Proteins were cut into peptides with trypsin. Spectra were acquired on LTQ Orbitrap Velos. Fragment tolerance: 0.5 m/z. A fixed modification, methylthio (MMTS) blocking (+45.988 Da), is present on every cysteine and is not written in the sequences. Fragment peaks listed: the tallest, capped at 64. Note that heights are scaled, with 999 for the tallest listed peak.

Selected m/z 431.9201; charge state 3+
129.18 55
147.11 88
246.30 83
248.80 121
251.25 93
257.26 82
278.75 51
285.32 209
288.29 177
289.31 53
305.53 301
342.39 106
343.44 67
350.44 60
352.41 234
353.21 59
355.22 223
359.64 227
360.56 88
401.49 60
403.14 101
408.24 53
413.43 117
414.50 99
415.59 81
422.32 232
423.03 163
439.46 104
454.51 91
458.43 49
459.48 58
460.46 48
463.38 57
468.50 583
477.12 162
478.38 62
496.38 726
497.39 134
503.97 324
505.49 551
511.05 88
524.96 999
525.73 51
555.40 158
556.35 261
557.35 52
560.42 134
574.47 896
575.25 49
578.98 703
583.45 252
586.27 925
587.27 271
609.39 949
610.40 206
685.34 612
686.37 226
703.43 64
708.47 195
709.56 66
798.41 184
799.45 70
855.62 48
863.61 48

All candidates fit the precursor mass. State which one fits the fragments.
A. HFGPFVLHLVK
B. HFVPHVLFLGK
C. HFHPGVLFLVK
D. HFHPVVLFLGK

A fits best. Looking at matched b and y ions, we get 23 for A, 8 for B, 11 for C and 9 for D.

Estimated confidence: 0.99
Explained peaks:
- y1-H2O, 129.18
- y1, 147.11
- y2, 246.30
- y4^2, 248.80
- y5^2, 305.53
- y6^2, 355.22
- b8^2, 468.50
- y8^2, 477.12
- y4-H2O, 478.38
- y4, 496.38
- y4 iso1, 497.39
- y9^2, 505.49
- b9^2, 524.96
- b10^2, 574.47
- y10^2, 578.98
- b5, 586.27
- b5 iso1, 587.27
- y5, 609.39
- y5 iso1, 610.40
- b6, 685.34
- b6 iso1, 686.37
- y6, 708.47
- y6 iso1, 709.56
- b7, 798.41
- b7 iso1, 799.45
- y7, 855.62